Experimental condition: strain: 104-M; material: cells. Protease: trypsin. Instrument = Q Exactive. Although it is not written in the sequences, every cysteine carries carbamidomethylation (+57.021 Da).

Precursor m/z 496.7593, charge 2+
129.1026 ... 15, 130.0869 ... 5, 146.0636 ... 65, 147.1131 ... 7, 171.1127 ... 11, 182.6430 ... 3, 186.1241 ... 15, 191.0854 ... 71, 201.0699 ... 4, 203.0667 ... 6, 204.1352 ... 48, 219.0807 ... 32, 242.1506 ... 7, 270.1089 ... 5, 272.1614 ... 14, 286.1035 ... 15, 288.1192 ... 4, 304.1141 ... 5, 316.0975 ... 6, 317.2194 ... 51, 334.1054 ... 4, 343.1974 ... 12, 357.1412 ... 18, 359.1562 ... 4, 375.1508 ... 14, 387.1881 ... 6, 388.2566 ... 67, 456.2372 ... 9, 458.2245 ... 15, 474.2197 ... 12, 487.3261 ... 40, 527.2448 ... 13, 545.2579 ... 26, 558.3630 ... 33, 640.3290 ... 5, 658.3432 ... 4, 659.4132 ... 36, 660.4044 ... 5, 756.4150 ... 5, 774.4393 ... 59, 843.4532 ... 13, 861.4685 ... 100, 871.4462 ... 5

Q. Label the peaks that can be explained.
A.
* 129.1026 = y1-H2O
* 130.0869 = y1-NH3
* 147.1131 = y1
* 171.1127 = AV internal
* 186.1241 = y2-H2O
* 191.0854 = a2
* 201.0699 = b2-H2O
* 203.0667 = SD internal
* 204.1352 = y2
* 219.0807 = b2
* 242.1506 = AVA internal
* 270.1089 = DTA-H2O internal
* 272.1614 = TAV internal
* 286.1035 = SDT-H2O internal
* 288.1192 = DTA internal
* 304.1141 = SDT internal
* 316.0975 = b3-H2O
* 317.2194 = y3
* 334.1054 = b3
* 343.1974 = TAVA internal
* 375.1508 = SDTA internal
* 387.1881 = DTAV internal
* 388.2566 = y4
* 487.3261 = y5
* 558.3630 = y6
* 659.4132 = y7
* 774.4393 = y8
* 843.4532 = y9-H2O
* 861.4685 = y9

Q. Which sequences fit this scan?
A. MSDTAVALGK (near certain, 99%)

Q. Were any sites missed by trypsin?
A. No, none.